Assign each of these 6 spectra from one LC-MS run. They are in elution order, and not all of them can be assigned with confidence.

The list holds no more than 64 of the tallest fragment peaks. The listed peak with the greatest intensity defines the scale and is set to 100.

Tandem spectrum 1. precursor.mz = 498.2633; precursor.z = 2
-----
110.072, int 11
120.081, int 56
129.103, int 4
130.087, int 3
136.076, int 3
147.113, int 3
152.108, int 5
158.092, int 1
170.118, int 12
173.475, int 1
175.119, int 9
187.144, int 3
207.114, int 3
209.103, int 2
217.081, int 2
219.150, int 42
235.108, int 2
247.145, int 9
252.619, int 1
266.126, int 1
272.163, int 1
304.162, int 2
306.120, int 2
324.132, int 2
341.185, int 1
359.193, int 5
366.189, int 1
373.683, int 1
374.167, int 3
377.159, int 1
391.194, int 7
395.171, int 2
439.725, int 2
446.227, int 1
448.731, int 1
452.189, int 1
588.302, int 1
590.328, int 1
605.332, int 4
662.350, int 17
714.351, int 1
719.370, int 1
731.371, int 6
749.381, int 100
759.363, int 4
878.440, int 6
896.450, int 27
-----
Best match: VFSGK[hydroxyisobutyryl]SER
How sure: 90%
Molecular formula: C43H70N12O15
Mass error: +3.7 ppm
Protein match: Heterogeneous nuclear ribonucleoprotein L (Hnrnpl, Q8R081)
Location: 531-538
Stretches of unproven order: G4-K5
Ions assigned:
mz,ion
120.08,imm. F
158.09,y1-NH3+
175.12,y1+
207.11,int FS-CO
217.08,int SE
219.15,a2+
235.11,int FS
247.15,b2+
272.16,int GK[hydroxyisobutyryl]
304.16,y2+
341.19,int SGK[hydroxyisobutyryl]-H2O
359.19,int SGK[hydroxyisobutyryl]
366.19,y6-H2O++
374.17,y3-NH3+
439.73,y7-H2O++
446.23,int SGK[hydroxyisobutyryl]S
448.73,y7++
588.30,b5-NH3+
605.33,b5+
662.35,y5+
731.37,y6-H2O+
749.38,y6+
878.44,y7-H2O+
896.45,y7+

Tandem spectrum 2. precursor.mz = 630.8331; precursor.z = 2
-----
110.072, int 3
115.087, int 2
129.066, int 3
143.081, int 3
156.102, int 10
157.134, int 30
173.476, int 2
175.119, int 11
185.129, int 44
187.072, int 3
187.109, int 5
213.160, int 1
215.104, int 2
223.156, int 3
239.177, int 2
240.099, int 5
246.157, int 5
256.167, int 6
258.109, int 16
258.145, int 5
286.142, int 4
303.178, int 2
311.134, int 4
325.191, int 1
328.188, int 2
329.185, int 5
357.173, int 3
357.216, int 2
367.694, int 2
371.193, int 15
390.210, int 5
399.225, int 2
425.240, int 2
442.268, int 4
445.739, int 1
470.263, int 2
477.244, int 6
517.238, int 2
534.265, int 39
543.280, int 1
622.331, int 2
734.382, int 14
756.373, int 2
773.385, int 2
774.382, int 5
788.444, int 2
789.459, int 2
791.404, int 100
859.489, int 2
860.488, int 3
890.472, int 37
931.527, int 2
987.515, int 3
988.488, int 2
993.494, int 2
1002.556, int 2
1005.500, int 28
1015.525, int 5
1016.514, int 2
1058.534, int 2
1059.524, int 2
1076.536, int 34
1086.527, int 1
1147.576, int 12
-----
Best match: LAADVGK[Lactyl]GSSQR
How sure: 90%
Molecular formula: C51H89N17O20
Mass error: +3.7 ppm
Protein match: ADP/ATP translocase 1 (Slc25a4, P48962)
Location: 141-152
Stretches of unproven order: none
Ions assigned:
mz,ion
115.09,int AA-CO
143.08,int AA
157.13,a2+
175.12,y1+
185.13,b2+
187.07,int AD
187.11,int DV-CO
215.10,int DV
256.17,b3+
258.11,int AAD
258.15,int GK[Lactyl]
286.14,int ADV
303.18,y2+
357.22,int VGK[Lactyl]
367.69,y6++
371.19,b4+
390.21,y3+
442.27,a5+
445.74,y8++
470.26,b5+
477.24,y4+
517.24,y5-NH3+
534.27,y5+
734.38,y6+
773.39,y7-H2O+
774.38,y7-NH3+
791.40,y7+
890.47,y8+
1005.50,y9+
1058.53,y10-H2O+
1076.54,y10+
1147.58,y11+

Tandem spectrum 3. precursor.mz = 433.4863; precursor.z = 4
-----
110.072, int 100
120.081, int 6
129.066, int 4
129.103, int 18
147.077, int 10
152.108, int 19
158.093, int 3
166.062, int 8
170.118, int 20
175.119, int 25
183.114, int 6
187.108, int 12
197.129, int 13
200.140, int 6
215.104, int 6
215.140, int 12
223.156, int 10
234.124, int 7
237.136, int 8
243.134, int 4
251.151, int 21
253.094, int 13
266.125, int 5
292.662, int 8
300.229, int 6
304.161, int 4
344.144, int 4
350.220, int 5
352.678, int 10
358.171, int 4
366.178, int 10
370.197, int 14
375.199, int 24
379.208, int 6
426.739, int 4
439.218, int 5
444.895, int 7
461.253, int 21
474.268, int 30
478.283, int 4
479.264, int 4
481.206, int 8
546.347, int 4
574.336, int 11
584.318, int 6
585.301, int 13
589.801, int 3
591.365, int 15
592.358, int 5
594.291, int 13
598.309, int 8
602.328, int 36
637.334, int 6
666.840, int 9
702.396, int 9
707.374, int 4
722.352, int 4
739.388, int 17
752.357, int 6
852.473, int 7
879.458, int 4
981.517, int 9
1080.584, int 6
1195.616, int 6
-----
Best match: AK[hydroxyisobutyryl]LHDVELHQVAER
How sure: 70%
Ions assigned:
mz,ion
110.07,imm. H
158.09,y1-NH3+
175.12,y1+
187.11,int DV-CO
215.10,int DV
215.14,int EL-CO
223.16,int LH-CO
243.13,int EL
251.15,int LH
253.09,int HD
266.13,int HQ
292.66,y5-H2O++
304.16,y2+
344.14,int DVE
358.17,y3-NH3+
366.18,int LHD
370.20,y6++
375.20,y3+
379.21,int LHQ
426.74,y7++
444.90,y11+++
474.27,y4+
478.28,int LHQV
479.26,int VELH
481.21,int HDVE
584.32,y5-H2O+
585.30,y5-NH3+
589.80,y10-NH3++
598.31,y10++
602.33,y5+
666.84,y11++
739.39,y6+
852.47,y7+
879.46,b7+
981.52,y8+
1080.58,y9+
1195.62,y10+

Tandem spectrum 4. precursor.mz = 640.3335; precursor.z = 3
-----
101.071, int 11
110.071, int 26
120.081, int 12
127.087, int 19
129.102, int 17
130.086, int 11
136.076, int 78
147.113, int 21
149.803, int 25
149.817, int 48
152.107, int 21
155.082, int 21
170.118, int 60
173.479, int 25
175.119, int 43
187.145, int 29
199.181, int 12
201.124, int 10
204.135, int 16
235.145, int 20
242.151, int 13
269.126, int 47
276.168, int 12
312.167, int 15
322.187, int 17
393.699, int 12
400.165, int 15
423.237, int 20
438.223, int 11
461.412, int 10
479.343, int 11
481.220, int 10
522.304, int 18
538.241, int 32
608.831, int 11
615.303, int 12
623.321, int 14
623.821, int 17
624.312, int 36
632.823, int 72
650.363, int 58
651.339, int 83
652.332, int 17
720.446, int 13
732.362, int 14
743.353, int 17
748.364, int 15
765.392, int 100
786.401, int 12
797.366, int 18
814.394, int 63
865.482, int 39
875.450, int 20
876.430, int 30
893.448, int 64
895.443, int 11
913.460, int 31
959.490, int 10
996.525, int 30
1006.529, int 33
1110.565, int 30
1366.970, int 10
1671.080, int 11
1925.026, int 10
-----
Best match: TNHQGIYVLQDNK[hydroxyisobutyryl]FR
How sure: 90%
Molecular formula: C85H131N25O26
Mass error: +4.7 ppm
Protein match: Trafficking protein particle complex subunit 6B (Trappc6b, Q9D289)
Location: 86-100
Stretches of unproven order: T1-Q4, I6-Y7, N12-K13
Ions assigned:
mz,ion
101.07,imm. Q
110.07,imm. H
120.08,imm. F
136.08,imm. Y
175.12,y1+
242.15,int LQ
322.19,y2+
438.22,y6-H2O++
481.22,b4+
538.24,b5+
650.36,y4+
748.36,y5-NH3+
765.39,y5+
797.37,b7-NH3+
814.39,b7+
875.45,y6-H2O+
876.43,y6-NH3+
893.45,y6+
895.44,b8-H2O+
913.46,b8+
1006.53,y7+

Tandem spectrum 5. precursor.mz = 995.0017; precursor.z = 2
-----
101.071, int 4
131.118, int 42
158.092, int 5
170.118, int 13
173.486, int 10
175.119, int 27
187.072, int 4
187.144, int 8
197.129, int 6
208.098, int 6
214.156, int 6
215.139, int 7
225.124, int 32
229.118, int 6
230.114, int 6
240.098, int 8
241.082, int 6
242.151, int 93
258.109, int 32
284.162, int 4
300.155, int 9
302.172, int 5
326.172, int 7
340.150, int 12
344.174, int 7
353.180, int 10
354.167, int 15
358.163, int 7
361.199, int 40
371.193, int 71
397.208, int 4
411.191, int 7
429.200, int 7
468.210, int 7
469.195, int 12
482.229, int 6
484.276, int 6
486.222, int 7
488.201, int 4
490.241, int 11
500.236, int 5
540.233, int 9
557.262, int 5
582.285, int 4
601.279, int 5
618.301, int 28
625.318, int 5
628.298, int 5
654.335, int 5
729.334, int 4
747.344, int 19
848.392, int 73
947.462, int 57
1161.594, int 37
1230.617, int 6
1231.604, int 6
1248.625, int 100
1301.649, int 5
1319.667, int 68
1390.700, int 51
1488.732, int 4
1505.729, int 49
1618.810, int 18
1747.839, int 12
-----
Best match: LQELDAASK[hydroxyisobutyryl]VTEQEWR
How sure: 90%
Molecular formula: C86H137N23O31
Mass error: +1.9 ppm
Protein match: Clathrin light chain B (Cltb, Q6IRU5)
Location: 114-129
Stretches of unproven order: L1-Q2
Ions assigned:
mz,ion
101.07,imm. Q
158.09,y1-NH3+
175.12,y1+
187.07,int DA
214.16,a2+
225.12,b2-NH3+
229.12,int LD
230.11,int AAS
240.10,int QE-H2O
242.15,b2+
258.11,int QE
284.16,int SK[hydroxyisobutyryl]-H2O
300.16,int LDA
302.17,int SK[hydroxyisobutyryl]
340.15,int ELD-H2O
344.17,y2-NH3+
353.18,b3-H2O+
354.17,b3-NH3+
358.16,int ELD
361.20,y2+
371.19,b3+
429.20,int ELDA
484.28,b4+
486.22,int QELD
488.20,int TEQE
490.24,y3+
601.28,y4-NH3+
618.30,y4+
729.33,y5-H2O+
747.34,y5+
848.39,y6+
947.46,y7+
1161.59,y8+
1230.62,y9-H2O+
1231.60,y9-NH3+
1248.63,y9+
1301.65,y10-H2O+
1319.67,y10+
1390.70,y11+
1505.73,y12+
1618.81,y13+
1747.84,y14+

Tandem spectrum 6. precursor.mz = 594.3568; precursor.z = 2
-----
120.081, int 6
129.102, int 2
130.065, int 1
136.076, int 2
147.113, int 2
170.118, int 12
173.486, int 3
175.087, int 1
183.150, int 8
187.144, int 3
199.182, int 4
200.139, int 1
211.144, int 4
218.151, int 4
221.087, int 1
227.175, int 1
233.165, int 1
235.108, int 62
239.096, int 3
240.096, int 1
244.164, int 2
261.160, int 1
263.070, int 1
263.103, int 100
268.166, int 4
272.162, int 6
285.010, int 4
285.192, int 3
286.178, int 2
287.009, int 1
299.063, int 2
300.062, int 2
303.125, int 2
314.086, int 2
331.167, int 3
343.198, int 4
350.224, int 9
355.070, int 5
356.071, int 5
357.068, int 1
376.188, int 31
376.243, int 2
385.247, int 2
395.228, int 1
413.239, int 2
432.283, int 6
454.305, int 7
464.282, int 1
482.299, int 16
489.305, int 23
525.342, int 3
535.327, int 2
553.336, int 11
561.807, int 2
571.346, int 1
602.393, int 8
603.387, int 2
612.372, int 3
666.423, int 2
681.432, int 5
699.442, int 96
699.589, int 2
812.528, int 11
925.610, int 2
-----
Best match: DFLIPIGK[hydroxyisobutyryl]AK
How sure: 90%
Molecular formula: C57H94N12O15
Mass error: +2.4 ppm
Protein match: Pyruvate dehydrogenase E1 component subunit beta, mitochondrial (Pdhb, Q9D051)
Location: 220-229
Stretches of unproven order: D1-F2
Ions assigned:
mz,ion
120.08,imm. F
129.10,y1-H2O+
147.11,y1+
183.15,int IP-CO
199.18,int LI-CO
200.14,y2-H2O+
211.14,int IP
218.15,y2+
227.18,int LI
233.17,int FL-CO
235.11,a2+
244.16,int GK[hydroxyisobutyryl]-CO
261.16,int FL
263.10,b2+
268.17,int PIG
272.16,int GK[hydroxyisobutyryl]
286.18,int K[hydroxyisobutyryl]A
343.20,int GK[hydroxyisobutyryl]A
350.22,y6++
376.19,b3+
385.25,int IGK[hydroxyisobutyryl]
432.28,y3+
482.30,int PIGK[hydroxyisobutyryl]
489.31,y4+
553.34,int PIGK[hydroxyisobutyryl]A
602.39,y5+
699.44,y6+
812.53,y7+
925.61,y8+

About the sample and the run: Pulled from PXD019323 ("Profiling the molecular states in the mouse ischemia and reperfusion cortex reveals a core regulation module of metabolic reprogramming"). Material from Mus musculus was analysed. Proteolysis was carried out with trypsin. Peptides were fragmented with HCD and the spectra were recorded on Q Exactive Plus.